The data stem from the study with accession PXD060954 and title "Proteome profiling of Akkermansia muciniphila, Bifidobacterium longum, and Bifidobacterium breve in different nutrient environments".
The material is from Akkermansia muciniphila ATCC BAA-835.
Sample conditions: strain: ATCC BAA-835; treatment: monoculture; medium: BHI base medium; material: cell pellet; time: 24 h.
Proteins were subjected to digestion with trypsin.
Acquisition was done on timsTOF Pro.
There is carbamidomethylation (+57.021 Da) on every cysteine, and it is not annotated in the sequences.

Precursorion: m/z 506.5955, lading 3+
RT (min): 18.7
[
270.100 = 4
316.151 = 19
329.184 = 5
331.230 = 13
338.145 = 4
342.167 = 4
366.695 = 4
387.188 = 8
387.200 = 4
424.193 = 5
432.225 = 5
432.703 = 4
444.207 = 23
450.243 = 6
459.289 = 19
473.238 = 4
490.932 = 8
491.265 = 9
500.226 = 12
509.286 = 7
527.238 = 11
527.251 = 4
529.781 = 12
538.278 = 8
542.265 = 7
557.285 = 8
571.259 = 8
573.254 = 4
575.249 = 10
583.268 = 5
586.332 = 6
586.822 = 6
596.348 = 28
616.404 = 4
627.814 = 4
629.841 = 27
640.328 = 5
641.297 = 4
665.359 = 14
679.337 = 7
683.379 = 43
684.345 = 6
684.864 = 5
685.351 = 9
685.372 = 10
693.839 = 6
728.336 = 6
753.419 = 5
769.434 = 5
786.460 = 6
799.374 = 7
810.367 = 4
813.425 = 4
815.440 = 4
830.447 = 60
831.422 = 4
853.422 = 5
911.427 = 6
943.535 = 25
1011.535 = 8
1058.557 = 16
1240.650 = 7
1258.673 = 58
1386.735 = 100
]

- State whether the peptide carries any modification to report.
  No, none to report.

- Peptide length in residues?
  14 residues long.

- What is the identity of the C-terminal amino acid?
  K (lysine).

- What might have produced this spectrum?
  MGASLDIFSHQALK, confident

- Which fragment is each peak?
  int. SLD = 316.151 | y3 = 331.230 | int. ASLD = 387.188 | int. SHQA = 424.193 | int. HQAL = 450.243 | y4 = 459.289 | int. FSHQ = 500.226 | y9(2+) = 529.781 | b6 = 575.249 | y5 = 596.348 | y11(2+) = 629.841 | y12(2+) = 665.359 | y6 = 683.379 | y13-18(2+) = 684.864 | y13-17(2+) = 685.351 | y7-17 = 813.425 | y7 = 830.447 | y8 = 943.535 | y9 = 1058.557 | y11-18 = 1240.650 | y11 = 1258.673 | y13 = 1386.735